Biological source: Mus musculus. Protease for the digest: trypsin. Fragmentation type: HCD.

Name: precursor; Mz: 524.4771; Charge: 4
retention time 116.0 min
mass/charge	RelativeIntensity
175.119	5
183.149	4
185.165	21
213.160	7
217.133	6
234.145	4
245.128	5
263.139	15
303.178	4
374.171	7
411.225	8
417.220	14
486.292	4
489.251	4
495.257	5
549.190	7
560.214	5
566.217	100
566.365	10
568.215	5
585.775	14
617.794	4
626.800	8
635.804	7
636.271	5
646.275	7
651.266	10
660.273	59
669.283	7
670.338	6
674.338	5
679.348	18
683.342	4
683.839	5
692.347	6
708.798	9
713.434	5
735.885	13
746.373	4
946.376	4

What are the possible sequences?
LSHSDEKPFEC[+45.9877]PIC[+45.9877]NQR
P(correct): 99%

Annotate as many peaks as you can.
{"175.119": "y1", "303.178": "y2", "417.220": "y3", "566.217": "y4", "669.283": "b6", "585.775": "b10^2+", "660.273": "b11^2+", "708.798": "b12^2+", "549.190": "y4-NH3", "217.133": "internal PF-CO", "245.128": "internal PF", "374.171": "internal PFE"}

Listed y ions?
y1, y2, y3 and y4.

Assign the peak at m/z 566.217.
mz=566.217; ion=y4; description=the last 4 residues (CNQR), charge 1+